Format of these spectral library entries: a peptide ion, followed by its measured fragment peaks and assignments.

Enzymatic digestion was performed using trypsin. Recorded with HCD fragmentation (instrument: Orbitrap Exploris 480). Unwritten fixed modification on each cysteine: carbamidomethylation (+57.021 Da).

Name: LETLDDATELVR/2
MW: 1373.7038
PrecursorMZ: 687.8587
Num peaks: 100
101.071 24
102.055 32 imm. E
104.053 15
110.071 36
120.081 54
129.066 9
129.102 40
130.087 11
131.081 21
133.043 24
136.075 23
147.113 21
155.118 14
157.134 10
159.077 19
169.134 16
173.092 12
175.119 45 y1
183.113 14
183.149 17
185.165 22
187.144 30
197.128 25
199.108 10
200.140 10
201.123 11
203.122 21
211.145 10
212.104 9
213.160 15
215.139 100 a2
226.121 11
227.102 11
228.134 9
231.116 24
243.133 76 b2
249.122 24
262.150 44
272.161 11
277.118 14
308.088 12
326.171 21 b3-H2O
344.185 27 b3
372.188 10
375.195 10
395.197 23
412.173 12
423.190 12
451.187 12
452.226 10
452.730 10
498.809 14
501.284 14
524.251 13
555.232 37
565.251 9
596.314 25
616.338 18
617.359 18 y5
654.306 15
670.355 15
678.350 10
679.338 19 p-NH3 2+
720.371 13
741.329 40
742.345 14
750.360 10
763.405 14
763.907 19
764.419 10
774.392 12
775.381 16
800.491 14
803.428 31 y7
804.433 32 y7 M+1
819.942 11
820.445 17
823.339 40
840.450 17
860.461 12
868.470 47
868.972 55
901.365 76
903.395 16
905.472 11
918.452 98 y8
935.469 15
950.484 14
996.609 21
1000.425 11
1025.536 10
1031.534 39 y9
1057.457 21
1084.575 13
1121.595 13
1132.585 79 y10
1133.572 38
1158.530 12
1185.584 13
1261.630 14 y11
Confidence: secure, 99%

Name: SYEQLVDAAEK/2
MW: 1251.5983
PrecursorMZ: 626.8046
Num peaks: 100
101.071 5 imm. Q
102.055 6 imm. E
104.053 2
110.071 2
120.081 5
129.066 4
129.102 17 y1-H2O
130.086 3 y1-NH3
136.076 13 imm. Y
143.118 2
147.077 2
147.113 8 y1
157.133 1
159.079 2
159.090 2
171.112 2
175.119 4
178.087 2
185.165 2
187.071 2 int(DA)
199.180 6
201.087 2 int(AE)
201.123 1
216.134 2
223.107 100 a2
226.118 3
227.175 6
240.098 10 int(EQ-H2O)
242.149 2 int(QL)
244.129 3
246.155 2
251.102 32 b2
258.108 9 int(EQ)
258.144 3 y2-H2O
265.118 2 int(YE-CO)
276.155 4 y2
286.140 2 int(VDA)
293.113 4 int(YE)
300.155 2
325.188 2
347.192 5 y3
353.181 5 int(EQL-H2O)
355.161 1
362.135 2 b3-H2O
371.190 3 int(EQL)
373.165 2
380.144 9 b3
387.150 1 int(DAAE)
397.168 4
418.229 12 y4
421.167 2
428.232 3 y8-H2O 2+
452.253 2
470.261 2 int(EQLV)
472.240 2
493.246 3 y9-NH3 2+
508.202 5 b4
510.260 2
518.784 2
533.256 27 y5
593.298 3
594.309 2
603.275 1 b5-H2O
617.296 3
618.336 5
621.287 4 b5
632.324 37 y6
635.283 2
646.333 2
690.321 2
692.359 2
699.341 1
699.799 2
713.335 2
727.361 2
740.345 1
745.409 35 y7
763.325 4
765.411 2
781.402 9
791.402 1
792.433 1
793.394 5
827.384 3
836.412 2
839.409 2
855.465 4
856.439 14 y8-NH3
873.467 24 y8
880.469 6
892.504 2
893.511 2
926.395 2
967.476 4
984.503 6 y9-H2O
1002.509 36 y9
1009.513 7
1010.503 3
1036.559 5
1083.489 2
Confidence: secure, 99%